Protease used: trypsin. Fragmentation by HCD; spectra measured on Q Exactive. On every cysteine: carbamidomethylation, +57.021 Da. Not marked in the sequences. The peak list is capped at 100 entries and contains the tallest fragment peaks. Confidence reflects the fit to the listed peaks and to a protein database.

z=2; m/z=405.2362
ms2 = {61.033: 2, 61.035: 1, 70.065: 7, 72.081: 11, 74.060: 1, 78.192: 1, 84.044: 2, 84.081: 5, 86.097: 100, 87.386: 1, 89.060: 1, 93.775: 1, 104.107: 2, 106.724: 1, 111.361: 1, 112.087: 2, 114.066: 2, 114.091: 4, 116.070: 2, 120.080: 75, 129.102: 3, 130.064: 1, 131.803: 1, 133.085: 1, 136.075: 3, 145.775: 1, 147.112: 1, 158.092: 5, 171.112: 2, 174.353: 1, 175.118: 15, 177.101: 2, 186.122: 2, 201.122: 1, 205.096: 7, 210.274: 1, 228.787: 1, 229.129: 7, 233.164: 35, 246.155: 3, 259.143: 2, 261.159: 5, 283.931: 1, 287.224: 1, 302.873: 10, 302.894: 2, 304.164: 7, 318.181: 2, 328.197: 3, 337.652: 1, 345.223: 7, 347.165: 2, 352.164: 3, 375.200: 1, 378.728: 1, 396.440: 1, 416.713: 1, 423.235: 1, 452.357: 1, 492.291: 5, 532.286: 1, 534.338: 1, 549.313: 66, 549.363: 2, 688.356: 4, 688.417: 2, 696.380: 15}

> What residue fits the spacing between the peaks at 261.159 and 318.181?
Observed difference: 57.022. Matching residue: glycine (G). Residue mass: 57.021.

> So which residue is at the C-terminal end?
That is arginine (R).

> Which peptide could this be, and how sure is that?
LFGFVAR
Match confidence: firm, 99%

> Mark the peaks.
{"Imm-V": 72.081, "Imm-L/I": 86.097, "Imm-R-NH3": 112.087, "Imm-F": 120.080, "y1-NH3": 158.092, "int(VA)": 171.112, "y1": 175.118, "int(FG-CO)": 177.101, "int(FG)": 205.096, "y2-NH3": 229.129, "a2": 233.164, "y2": 246.155, "b2": 261.159, "int(GFV)": 304.164, "b3": 318.181, "y3-NH3": 328.197, "y3": 345.223, "int(FGF)": 352.164, "int(GFVA)": 375.200, "y4": 492.291, "y5-NH3": 532.286, "y5": 549.313, "y6": 696.380}

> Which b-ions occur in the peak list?
b2 and b3.

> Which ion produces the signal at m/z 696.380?
The annotation at m/z 696.380 is y6, which stands for the last 6 residues (FGFVAR), charge 1+.

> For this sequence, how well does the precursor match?
The deviation from the calculated m/z of 405.2371 is -2.1 ppm.

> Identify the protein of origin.
Tensin-1 (Tns1, E9Q0S6), residues 1842 to 1848.